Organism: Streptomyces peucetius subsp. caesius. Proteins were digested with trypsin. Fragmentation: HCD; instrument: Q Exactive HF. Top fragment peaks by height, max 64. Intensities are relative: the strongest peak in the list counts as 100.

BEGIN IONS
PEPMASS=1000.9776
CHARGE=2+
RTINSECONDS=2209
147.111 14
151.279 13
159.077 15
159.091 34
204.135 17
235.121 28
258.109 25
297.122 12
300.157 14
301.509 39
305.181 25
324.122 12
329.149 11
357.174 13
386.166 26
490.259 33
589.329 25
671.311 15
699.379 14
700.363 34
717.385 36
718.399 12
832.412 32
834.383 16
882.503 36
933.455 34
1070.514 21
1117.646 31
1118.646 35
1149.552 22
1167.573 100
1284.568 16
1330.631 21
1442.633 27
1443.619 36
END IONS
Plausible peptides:
* AAVDAGWYPHTN[+0.9840]QVGQTGK 99%
Mods: deamidation on N12
Formula: C88H129N25O29
Monoisotopic mass: 1999.9388 Da
Precursor error: +0.9 ppm
Share of listed intensity explained: 60%
Backbone bonds with an ion: 12 of 18
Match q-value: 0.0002
Protein's organism: Streptomyces peucetius
Measured neutral mass: 1999.941 Da
Residues whose order the peaks leave open: A1-D4, A5-W7, G15-Q16
Assignments: [(147.111, "y(1)"), (159.077, "int(TG)"), (159.091, "imm(W)"), (204.135, "y(2)"), (305.181, "y(3)"), (357.174, "b(4)"), (490.259, "y(5)"), (589.329, "y(6)"), (671.311, "b(7)"), (699.379, "y(7)-18"), (700.363, "y(7)-17"), (717.385, "y(7)"), (832.412, "y(8)"), (834.383, "b(8)"), (933.455, "y(9)"), (1070.514, "y(10)"), (1149.552, "y(11)-18"), (1167.573, "y(11)"), (1284.568, "b(12)"), (1330.631, "y(12)")]